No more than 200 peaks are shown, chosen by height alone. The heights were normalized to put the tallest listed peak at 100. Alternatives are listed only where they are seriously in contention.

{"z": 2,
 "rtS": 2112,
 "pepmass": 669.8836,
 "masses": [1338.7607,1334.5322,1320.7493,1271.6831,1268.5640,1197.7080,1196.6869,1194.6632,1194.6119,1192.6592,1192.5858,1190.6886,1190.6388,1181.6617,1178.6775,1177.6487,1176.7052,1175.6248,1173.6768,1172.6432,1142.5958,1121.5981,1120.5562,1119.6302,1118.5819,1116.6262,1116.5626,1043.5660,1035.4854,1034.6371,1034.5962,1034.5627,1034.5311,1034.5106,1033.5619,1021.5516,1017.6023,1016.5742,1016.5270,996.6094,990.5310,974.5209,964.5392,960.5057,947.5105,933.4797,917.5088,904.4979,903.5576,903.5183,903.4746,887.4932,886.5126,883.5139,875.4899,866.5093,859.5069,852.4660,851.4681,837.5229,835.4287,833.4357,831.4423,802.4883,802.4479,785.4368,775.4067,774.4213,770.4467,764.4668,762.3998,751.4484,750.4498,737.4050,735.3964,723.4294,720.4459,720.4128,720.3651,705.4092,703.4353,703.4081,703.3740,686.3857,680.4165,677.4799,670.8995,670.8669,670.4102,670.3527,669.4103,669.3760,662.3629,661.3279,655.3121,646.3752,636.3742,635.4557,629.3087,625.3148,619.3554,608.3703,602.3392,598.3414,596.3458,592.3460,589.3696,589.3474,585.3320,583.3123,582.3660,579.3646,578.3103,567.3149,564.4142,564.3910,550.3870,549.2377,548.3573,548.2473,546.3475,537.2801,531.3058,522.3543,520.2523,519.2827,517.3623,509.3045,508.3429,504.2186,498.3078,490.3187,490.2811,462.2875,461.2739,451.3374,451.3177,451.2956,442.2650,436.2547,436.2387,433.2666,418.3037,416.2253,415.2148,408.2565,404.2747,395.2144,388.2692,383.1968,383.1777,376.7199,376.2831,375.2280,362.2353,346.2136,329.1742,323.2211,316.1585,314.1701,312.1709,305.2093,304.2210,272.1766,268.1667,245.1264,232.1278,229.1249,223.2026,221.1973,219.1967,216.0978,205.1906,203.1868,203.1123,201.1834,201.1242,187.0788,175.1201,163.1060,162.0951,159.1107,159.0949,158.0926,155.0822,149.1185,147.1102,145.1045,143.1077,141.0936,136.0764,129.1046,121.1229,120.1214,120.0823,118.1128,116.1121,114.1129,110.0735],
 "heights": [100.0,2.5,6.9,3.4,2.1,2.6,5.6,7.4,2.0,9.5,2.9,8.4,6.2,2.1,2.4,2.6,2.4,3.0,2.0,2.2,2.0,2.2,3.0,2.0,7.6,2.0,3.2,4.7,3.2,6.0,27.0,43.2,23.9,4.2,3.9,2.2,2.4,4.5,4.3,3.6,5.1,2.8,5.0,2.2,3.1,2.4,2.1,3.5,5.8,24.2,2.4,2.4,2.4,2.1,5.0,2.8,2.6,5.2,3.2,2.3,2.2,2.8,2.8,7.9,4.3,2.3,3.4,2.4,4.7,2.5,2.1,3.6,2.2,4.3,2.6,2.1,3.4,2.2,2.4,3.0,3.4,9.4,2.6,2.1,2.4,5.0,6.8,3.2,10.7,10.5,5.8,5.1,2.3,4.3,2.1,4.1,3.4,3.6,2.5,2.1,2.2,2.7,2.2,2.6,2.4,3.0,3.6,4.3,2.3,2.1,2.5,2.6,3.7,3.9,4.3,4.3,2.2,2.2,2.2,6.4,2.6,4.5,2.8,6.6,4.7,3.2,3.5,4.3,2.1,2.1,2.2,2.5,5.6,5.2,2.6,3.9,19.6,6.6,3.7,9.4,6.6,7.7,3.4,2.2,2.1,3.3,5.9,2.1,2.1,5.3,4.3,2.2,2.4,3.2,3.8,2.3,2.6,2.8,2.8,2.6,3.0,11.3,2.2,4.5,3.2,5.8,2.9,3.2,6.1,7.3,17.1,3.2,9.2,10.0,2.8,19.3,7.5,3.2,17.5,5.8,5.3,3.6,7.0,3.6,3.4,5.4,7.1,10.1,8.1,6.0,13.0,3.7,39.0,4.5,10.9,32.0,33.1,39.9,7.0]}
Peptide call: (+304.21)-MTVTNLLSR - 0.90
Modifications: an iTRAQ 8-plex tag on the N-terminus
Precursor mass error: -8.8 ppm
Matched intensity: 23%
Backbone bonds with an ion: 7 of 8
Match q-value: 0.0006
Observed mass: 1337.753 Da
Ions assigned: 114.1129 -> tag reporter; 116.1121 -> tag reporter; 118.1128 -> tag reporter; 120.1214 -> tag reporter; 121.1229 -> tag reporter; 158.0926 -> y1-NH3; 175.1201 -> y1; 245.1264 -> y2-NH3; 375.2280 -> y3; 408.2565 -> a1; 436.2547 -> b1; 509.3045 -> a2; 519.2827 -> b2-H2O; 585.3320 -> y5-NH3; 608.3703 -> a3; 636.3742 -> b3; 686.3857 -> y6-NH3; 703.4081 -> y6; 737.4050 -> b4; 785.4368 -> y7-NH3; 802.4883 -> y7; 833.4357 -> b5-H2O; 851.4681 -> b5; 886.5126 -> y8-NH3; 903.5183 -> y8; 947.5105 -> b6-NH3; 964.5392 -> b6

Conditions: The material is from Felis catus. Digestion enzyme: trypsin. The peptides were measured on TripleTOF 5600.